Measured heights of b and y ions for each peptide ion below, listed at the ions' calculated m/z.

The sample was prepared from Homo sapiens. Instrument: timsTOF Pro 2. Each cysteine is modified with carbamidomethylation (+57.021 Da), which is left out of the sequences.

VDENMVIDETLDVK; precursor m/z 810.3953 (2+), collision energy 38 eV
344.145[61] "b3"
361.208[16] "y3"
458.188[41] "b4"
575.340[21] "y5"
589.229[45] "b5"
688.297[16] "b6"
704.383[100] "y6"
801.381[16] "b7"
819.409[27] "y7"
932.494[7] "y8"
1031.562[55] "y9"
1162.602[36] "y10"
1276.645[37] "y11"

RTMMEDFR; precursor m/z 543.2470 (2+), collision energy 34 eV
322.187[27] "y2"
389.197[46] "b3"
437.214[34] "y3"
520.237[52] "b4"
649.280[50] "b5"
697.297[21] "y5"
764.307[100] "b6"
828.338[68] "y6"
911.375[19] "b7"
929.386[31] "y7"

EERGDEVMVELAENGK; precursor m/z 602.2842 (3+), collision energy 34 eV
318.177[36] "y3"
358.646[21] "b6++"
415.194[22] "b3"
447.220[42] "y4"
473.700[30] "b8++"
518.257[46] "y5"
587.242[54] "b5"
631.341[35] "y6"
716.285[62] "b6"
744.338[19] "b13++"
760.384[34] "y7"
815.353[100] "b7"
859.452[21] "y8"
946.393[26] "b8"
990.492[23] "y9"
1045.462[21] "b9"
1174.505[4] "b10"

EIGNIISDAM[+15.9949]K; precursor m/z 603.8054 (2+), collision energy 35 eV
294.148[95] "y2"
365.185[58] "y3"
414.198[43] "b4"
480.212[74] "y4"
527.282[49] "b5"
567.244[84] "y5"
680.328[72] "y6"
793.412[46] "y7"
907.455[24] "y8"
964.477[100] "y9"

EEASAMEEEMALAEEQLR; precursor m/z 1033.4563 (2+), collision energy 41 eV
330.130[44] "b3"
545.304[70] "y4"
619.239[57] "b6"
674.347[35] "y5"
858.468[13] "y7"
929.505[100] "y8"
1189.588[49] "y10"
1318.631[51] "y11"
1649.751[16] "y14"

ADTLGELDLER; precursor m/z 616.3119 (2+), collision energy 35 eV
288.119[17] "b3"
417.246[29] "y3"
532.273[21] "y4"
587.267[53] "b6"
645.357[7] "y5"
774.399[21] "y6"
831.421[100] "y7"
944.505[4] "y8"
1045.552[15] "y9"

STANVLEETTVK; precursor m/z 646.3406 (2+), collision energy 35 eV
246.181[100] "y2"
347.229[74] "y3"
374.167[49] "b4"
448.277[50] "y4"
473.235[54] "b5"
577.319[98] "y5"
706.362[34] "y6"
715.362[45] "b7"
819.446[36] "y7"
918.514[70] "y8"
1103.594[61] "y10"

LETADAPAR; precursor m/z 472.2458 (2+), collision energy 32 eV
243.134[100] "b2"
343.209[86] "y3"
344.182[63] "b3"
414.246[80] "y4"
529.273[57] "y5"
600.310[38] "y6"
601.283[94] "b6"
701.358[45] "y7"
830.400[37] "y8"

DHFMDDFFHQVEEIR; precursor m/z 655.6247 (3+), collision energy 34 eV
253.093[68] "b2"
288.203[53] "y2"
400.162[28] "b3"
417.246[68] "y3"
455.741[100] "y7++"
546.288[45] "y4"
645.357[18] "y5"
646.229[15] "b5"
717.836[37] "y11++"
761.256[39] "b6"
773.415[20] "y6"
783.356[79] "y12++"
856.891[40] "y13++"
908.324[34] "b7"
910.474[39] "y7"
1055.393[46] "b8"
1319.638[41] "y10"

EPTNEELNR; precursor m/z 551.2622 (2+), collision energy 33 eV
289.162[59] "y2"
402.246[78] "y3"
531.289[100] "y4"
660.331[23] "y5"
774.374[57] "y6"
875.422[25] "y7"
972.474[58] "y8"

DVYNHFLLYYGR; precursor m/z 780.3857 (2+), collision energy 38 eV
395.204[85] "y3"
558.267[76] "y4"
671.351[75] "y5"
784.435[76] "y6"
889.420[62] "b7"
931.504[100] "y7"
1068.562[63] "y8"

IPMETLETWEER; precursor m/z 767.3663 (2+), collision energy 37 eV
211.144[100] "b2"
304.162[36] "y2"
471.227[50] "b4"
572.275[43] "b5"
619.283[48] "y4"
720.331[46] "y5"
849.374[43] "y6"
962.458[56] "y7"
1063.505[14] "y8"
1192.548[49] "y9"
1323.589[37] "y10"
1420.641[43] "y11"